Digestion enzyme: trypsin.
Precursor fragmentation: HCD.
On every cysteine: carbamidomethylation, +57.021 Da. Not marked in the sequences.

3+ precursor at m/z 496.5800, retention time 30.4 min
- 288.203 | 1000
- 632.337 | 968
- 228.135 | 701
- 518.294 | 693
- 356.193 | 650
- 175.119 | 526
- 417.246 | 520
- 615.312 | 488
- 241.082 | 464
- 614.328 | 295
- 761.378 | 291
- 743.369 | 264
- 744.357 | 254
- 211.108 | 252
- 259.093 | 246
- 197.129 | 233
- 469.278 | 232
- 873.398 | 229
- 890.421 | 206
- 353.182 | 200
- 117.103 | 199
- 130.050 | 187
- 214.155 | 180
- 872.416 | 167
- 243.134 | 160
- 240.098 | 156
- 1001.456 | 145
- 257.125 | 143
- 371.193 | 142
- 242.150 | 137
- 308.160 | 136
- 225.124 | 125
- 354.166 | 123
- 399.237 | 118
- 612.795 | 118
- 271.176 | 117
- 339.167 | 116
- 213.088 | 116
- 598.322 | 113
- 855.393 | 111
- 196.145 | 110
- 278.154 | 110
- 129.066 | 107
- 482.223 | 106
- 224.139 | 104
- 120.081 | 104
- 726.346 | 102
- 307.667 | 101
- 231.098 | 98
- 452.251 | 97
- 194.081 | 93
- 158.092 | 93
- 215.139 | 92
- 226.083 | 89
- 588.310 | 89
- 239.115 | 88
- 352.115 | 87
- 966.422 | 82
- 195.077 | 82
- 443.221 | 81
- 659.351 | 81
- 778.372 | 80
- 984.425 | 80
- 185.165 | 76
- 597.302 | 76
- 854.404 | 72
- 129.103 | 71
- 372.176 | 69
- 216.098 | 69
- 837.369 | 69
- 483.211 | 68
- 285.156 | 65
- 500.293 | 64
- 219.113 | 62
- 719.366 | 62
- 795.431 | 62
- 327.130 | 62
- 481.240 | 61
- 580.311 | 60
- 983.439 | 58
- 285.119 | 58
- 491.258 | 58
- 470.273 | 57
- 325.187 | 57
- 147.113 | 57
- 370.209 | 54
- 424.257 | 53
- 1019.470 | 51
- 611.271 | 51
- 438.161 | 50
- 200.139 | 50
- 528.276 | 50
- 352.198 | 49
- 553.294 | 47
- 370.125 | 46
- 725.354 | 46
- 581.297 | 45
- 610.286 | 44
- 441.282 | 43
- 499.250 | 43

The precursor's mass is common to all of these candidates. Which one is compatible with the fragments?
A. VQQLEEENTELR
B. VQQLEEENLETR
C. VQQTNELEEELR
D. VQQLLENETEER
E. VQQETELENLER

Pick A, VQQLEEENTELR. The b and y ion matches total 12 for A, 10 for B, 5 for C, 5 for D and 4 for E.

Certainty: 90%
Fragment annotation:
mz,ion
175.119,y1
288.203,y2
417.246,y3
518.294,y4
632.337,y5
761.378,y6
890.421,y7
1019.470,y8
228.135,b2
356.193,b3
469.278,b4
598.322,b5
158.092,y1-NH3
271.176,y2-NH3
399.237,y3-H2O
614.328,y5-H2O
615.312,y5-NH3
307.667,y5-H2O^2+
308.160,y5-NH3^2+
743.369,y6-H2O
744.357,y6-NH3
872.416,y7-H2O
873.398,y7-NH3
1001.456,y8-H2O
211.108,b2-NH3
339.167,b3-NH3
452.251,b4-NH3
580.311,b5-H2O
581.297,b5-NH3
200.139,a2
441.282,a4
213.088,TE-H2O internal
214.155,QL-CO internal
215.139,LE-CO internal
216.098,NT internal
225.124,LE-H2O internal
231.098,TE internal
241.082,EE-H2O internal
242.150,QL internal
243.134,LE internal
257.125,QQ internal
259.093,EE internal
353.182,QLE-H2O internal
354.166,LEE-H2O internal
370.209,QQL internal
371.193,QLE internal
372.176,LEE internal
499.250,QQLE internal